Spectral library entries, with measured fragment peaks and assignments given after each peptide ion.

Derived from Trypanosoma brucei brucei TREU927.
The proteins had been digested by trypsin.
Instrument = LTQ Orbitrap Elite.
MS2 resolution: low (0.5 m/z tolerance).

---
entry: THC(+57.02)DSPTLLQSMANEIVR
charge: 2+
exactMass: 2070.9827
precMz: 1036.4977
MZ: [514.2,583.2,601.1,630.4,701.4,832.5,894.5,912.4,913.4,917.2,919.4,920.5,986.1,991.9,997.3,1007.6,1008.5,1010.1,1014.7,1018.8,1019.5,1025.4,1047.6,1048.5,1153.6,1154.6,1160.6,1161.7,1179.6,1273.7,1374.8,1471.8,1472.9,1478.7,1558.8,1559.8,1673.9,1815.9,1834.0,1834.9]
RelativeIntensity: [227,205,332,158,302,286,283,293,176,119,919,262,367,128,260,180,137,228,150,314,196,333,492,254,376,142,877,391,135,315,216,1000,727,131,561,292,241,121,788,314]
ann: ["b4","b5-H2O","b5","y5","y6","y7","b8-H2O","b8","b8 iso1",null,"y8","y8 iso1","y17++",null,null,"b9-H2O","b9-H2O iso1",null,null,null,null,"b9","y9","y9 iso1","b10","b10 iso1","y10","y10 iso1",null,"y11","y12","y13","y13 iso1",null,"y14","y14 iso1","y15","y16-H2O","y16","y16 iso1"]
Probability correct: 99%

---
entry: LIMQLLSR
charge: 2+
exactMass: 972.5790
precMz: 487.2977
MZ: [175.2,199.2,227.2,228.2,260.2,262.1,313.2,327.9,358.2,374.3,375.2,404.0,430.8,441.9,448.0,469.4,470.4,471.3,472.5,474.9,478.0,478.8,480.4,506.3,582.5,591.6,592.5,599.4,616.4,627.3,628.1,636.5,654.5,655.7,656.6,712.5,747.5,748.5,804.5,860.6]
RelativeIntensity: [55,421,459,65,50,333,71,143,81,268,168,54,50,80,53,101,43,41,42,132,168,63,86,48,60,200,39,163,180,86,49,77,44,157,52,156,1000,156,54,39]
ann: ["y1","a2","b2",null,null,"y2",null,null,"b3","y6++",null,null,"y7++",null,null,null,null,null,null,null,null,null,null,null,null,null,null,"b5","y5",null,null,null,null,null,null,"b6","y6","y6 iso1",null,"y7"]
Probability correct: 99%

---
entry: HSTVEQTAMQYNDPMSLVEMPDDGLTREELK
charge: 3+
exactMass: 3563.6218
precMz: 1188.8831
MZ: [702.5,916.6,945.6,946.6,985.5,1030.8,1031.6,1060.7,1061.7,1113.5,1144.9,1177.2,1227.0,1272.9,1273.8,1276.7,1356.4,1357.2,1391.9,1393.5,1403.8,1404.8,1442.5,1443.5,1487.7,1488.7,1498.4,1505.7,1506.7,1507.7,1532.8,1571.0,1571.8,1621.0,1654.1,1671.0,1672.0,1714.6,1715.5,1720.8]
RelativeIntensity: [99,99,424,151,134,1000,469,124,95,127,85,117,103,339,223,125,173,88,195,89,154,104,182,165,104,131,117,462,397,178,102,134,169,146,91,302,287,145,123,86]
ann: ["y12++","y16++","y8","y8 iso1","b9","y18++",null,"y9","y9 iso1","b10",null,null,"y21++","y11","y11 iso1","b11","y23++",null,"y24++",null,"y12","y12 iso1","y25++",null,"b13-H2O","b13-NH3",null,"b13","b13 iso1",null,"y13","y27++",null,null,null,"y29++",null,"y30++",null,null]
Probability correct: 99%